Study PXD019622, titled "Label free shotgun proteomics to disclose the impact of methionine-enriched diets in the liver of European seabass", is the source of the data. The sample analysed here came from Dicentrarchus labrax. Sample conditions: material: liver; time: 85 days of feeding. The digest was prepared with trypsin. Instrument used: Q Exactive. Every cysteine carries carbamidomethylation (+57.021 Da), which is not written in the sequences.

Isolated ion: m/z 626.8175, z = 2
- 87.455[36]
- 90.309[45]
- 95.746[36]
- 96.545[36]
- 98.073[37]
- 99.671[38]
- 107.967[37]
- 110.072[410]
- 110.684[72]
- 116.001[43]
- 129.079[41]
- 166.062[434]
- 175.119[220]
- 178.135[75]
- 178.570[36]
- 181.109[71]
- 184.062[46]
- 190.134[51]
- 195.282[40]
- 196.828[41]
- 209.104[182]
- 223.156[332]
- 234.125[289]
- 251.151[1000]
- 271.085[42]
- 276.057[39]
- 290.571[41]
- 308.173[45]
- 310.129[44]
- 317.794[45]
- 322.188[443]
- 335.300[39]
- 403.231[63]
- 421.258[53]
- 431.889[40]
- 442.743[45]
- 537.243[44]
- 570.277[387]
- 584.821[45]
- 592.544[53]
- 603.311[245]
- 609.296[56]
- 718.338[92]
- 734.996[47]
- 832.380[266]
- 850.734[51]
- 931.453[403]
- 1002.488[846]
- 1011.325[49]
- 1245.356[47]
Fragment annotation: immonium H 110.072, y1+ 175.119, internal HA-CO 181.109, internal HA 209.104, a2+ 223.156, b2+ 251.151, internal HAV 308.173, b3+ 322.188, y3+ 403.231, b4+ 421.258, y10++ 570.277, y5+ 603.311, y6+ 718.338, y7+ 832.380, y8+ 931.453, y9+ 1002.488
Call: LHAVNDAEVER (prob. 99%)
Mods: none | Precursor mass error: -0.3 ppm | Share of listed intensity explained: 70% | Backbone bonds with an ion: 8 of 10 | Protein's organism: Dicentrarchus labrax | Order not fixed by the main ion series: A7-E8, V9-E10